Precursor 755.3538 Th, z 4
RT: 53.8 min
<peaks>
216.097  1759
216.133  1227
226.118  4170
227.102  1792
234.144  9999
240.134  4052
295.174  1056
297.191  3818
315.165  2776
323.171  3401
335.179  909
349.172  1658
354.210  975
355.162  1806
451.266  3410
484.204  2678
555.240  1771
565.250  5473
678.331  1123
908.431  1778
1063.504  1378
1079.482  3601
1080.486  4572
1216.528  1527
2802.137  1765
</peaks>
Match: VSAGPGPAKPEQEAPQEEHGNTEISEDSK (good)
Mods: none
Calculated monoisotopic mass: 3017.3850 Da
Error: +0.4 ppm
Bonds covered: 8 of 28
From protein: GrpE protein homolog (LOC100794766, I1JK48)
Matched peaks: 216.10 NT internal; 216.13 y2-H2O; 226.12 PQ internal; 227.10 PE internal; 234.14 y2; 240.13 b3-H2O; 297.19 PAK internal; 315.17 b4; 323.17 PGPA internal; 349.17 y3; 355.16 PEQ internal; 451.27 PGPAK internal; 484.20 PEQE internal; 555.24 PEQEA internal; 565.25 y5; 678.33 y6; 908.43 y8; 1079.48 y10; 1080.49 y10+i; 1216.53 y11

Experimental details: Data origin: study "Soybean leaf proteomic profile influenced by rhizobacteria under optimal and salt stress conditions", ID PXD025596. Taxon: Glycine max. Experimental condition: material: leaf; setting: growth chamber, vermiculite; time: 28 days after planting. Protease used: trypsin. Analysis was carried out on Q Exactive HF.